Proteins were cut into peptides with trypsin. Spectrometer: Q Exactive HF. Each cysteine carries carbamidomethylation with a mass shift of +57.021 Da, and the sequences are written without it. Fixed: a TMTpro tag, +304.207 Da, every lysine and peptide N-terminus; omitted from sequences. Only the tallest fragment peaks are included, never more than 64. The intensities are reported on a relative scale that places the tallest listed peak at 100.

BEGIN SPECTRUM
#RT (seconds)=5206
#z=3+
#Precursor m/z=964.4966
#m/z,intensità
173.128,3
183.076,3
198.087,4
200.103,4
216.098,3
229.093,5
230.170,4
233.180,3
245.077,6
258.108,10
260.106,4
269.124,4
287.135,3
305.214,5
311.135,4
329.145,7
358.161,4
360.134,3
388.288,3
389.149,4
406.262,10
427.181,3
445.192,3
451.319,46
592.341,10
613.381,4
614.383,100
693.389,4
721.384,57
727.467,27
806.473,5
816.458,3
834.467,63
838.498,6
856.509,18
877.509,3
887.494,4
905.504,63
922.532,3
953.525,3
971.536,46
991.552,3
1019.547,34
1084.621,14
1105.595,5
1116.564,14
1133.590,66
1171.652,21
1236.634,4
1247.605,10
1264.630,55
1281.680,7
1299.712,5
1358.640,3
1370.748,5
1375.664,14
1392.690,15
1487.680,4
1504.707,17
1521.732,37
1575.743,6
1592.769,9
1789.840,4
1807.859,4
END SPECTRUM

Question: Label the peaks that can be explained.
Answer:
451.319 y1 +K
614.383 y2 +Y
727.467 y3 +I
856.509 y4 +E
971.536 y5 +D
1084.621 y6 +I
1171.652 y7 +S
1299.712 y8 +Q
1370.748 y9 +A
406.262 b1 +T
592.341 b2 +W
721.384 b3 +E
834.467 b4 +L
905.504 b5 +A
1019.547 b6 +N
1133.590 b7 +N
1264.630 b8 +M
1392.690 b9 +Q
1521.732 b10 +E
1592.769 b11 +A
1807.859 b13 +QS
838.498 y4-H2O
953.525 y5-H2O
816.458 b4-H2O
887.494 b5-H2O
1116.564 b7-NH3
1247.605 b8-NH3
1375.664 b9-NH3
1504.707 b10-NH3
1575.743 b11-NH3
1789.840 b13-H2O
693.389 a3
806.473 a4
877.509 a5
991.552 a6
1105.595 a7
1236.634 a8
198.087 int(QS-H2O)
200.103 int(AQ)
216.098 int(QS)
229.093 int(NN)
245.077 int(DE)
258.108 int(QE)
260.106 int(MQ)
269.124 int(AQS-H2O)
287.135 int(AQS)
311.135 int(QEA-H2O)
329.145 int(QEA)
358.161 int(IDE)
360.134 int(NNM)
389.149 int(MQE)
445.192 int(SIDE)
305.214 intact tag

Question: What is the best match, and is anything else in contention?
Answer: TWELANNMQEAQSIDEIYK - very strong

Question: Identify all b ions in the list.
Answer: b1, b2, b3, b4, b5, b6, b7, b8, b9, b10, b11 and b13.

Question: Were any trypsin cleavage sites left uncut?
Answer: None were missed.

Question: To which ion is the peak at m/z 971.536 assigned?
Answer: The identity of the m/z 971.536 peak is y5: the last 5 residues (DEIYK), charge 1+.